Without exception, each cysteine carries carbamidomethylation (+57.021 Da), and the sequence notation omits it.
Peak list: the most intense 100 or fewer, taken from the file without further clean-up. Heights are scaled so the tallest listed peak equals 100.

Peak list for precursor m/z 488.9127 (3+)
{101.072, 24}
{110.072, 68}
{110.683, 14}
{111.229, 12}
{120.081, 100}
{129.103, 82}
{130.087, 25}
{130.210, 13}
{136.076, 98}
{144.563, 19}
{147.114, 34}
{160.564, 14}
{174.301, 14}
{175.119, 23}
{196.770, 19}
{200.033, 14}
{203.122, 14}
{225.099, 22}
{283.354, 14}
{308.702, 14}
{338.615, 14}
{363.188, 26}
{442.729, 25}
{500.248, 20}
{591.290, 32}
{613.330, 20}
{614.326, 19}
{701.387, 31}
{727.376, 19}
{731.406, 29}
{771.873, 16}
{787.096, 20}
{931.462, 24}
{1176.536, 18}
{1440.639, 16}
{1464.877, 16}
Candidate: KGAGGYGFNLHSEK (near certain)
Elemental formula: C65H97N19O20
Precursor error: +0.4 ppm
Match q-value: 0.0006
Source protein: Na(+)/H(+) exchange regulatory cofactor NHE-RF (nherf1a, A0A8P4JZQ7)
Protein positions: 172-185
Organism: Dicentrarchus labrax
Fragment annotation: imm F 120.081, imm Y 136.076, y1-H2O 129.103, imm H 110.072, y1 147.114, b7 591.290, y3 363.188, y1-NH3 130.087, y8 931.462, internal HS 225.099, y5 613.330, y4 500.248, y6 727.376

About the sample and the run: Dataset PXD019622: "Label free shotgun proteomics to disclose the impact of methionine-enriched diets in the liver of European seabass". In terms of species, the sample is from Dicentrarchus labrax. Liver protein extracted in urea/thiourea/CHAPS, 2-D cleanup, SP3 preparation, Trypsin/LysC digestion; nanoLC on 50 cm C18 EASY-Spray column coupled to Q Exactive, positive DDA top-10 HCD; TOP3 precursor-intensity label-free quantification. Experimental condition: material: liver; time: 85 days of feeding. Proteins were subjected to digestion with trypsin. Instrument | Q Exactive.